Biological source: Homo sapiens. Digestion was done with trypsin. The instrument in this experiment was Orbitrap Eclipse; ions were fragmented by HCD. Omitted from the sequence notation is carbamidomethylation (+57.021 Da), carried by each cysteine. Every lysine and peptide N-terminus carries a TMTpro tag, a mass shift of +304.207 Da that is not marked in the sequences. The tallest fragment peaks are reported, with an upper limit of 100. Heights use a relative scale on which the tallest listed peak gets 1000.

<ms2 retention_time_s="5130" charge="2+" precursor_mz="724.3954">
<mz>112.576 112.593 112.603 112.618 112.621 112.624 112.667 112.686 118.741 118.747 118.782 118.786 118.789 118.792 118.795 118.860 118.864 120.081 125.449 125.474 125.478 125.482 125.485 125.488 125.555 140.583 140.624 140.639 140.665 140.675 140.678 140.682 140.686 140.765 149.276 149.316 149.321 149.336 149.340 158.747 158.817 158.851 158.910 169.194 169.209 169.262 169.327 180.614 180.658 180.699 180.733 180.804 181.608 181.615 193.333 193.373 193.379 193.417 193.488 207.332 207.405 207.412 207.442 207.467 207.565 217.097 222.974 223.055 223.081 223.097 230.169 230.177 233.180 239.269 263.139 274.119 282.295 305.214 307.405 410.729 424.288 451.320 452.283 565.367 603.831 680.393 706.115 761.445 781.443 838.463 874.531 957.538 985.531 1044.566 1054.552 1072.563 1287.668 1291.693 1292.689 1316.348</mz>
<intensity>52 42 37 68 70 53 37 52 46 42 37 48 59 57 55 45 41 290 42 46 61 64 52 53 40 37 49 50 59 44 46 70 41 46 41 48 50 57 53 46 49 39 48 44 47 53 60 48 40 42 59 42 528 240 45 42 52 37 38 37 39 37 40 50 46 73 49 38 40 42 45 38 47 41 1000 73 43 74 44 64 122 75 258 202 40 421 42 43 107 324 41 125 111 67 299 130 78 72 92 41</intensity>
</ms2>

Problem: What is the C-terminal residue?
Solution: That is phenylalanine (F).

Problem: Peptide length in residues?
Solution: 10 residues.

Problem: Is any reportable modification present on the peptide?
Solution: No reportable modification.

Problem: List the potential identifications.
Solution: {"FIDTGFSLPF": "near certain"}

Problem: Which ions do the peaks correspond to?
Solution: immonium F at 120.081 | y2 at 263.139 | intact tag at 305.214 | a1 at 424.288 | b1 at 452.283 | b2 at 565.367 | b3 at 680.393 | b4 at 781.443 | b5 at 838.463 | a6 at 957.538 | b6 at 985.531 | a7 at 1044.566 | b7-H2O at 1054.552 | b7 at 1072.563

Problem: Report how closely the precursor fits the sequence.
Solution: Theoretical m/z = 724.3933, thus error = +3.0 ppm.

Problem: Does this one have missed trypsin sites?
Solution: There are none.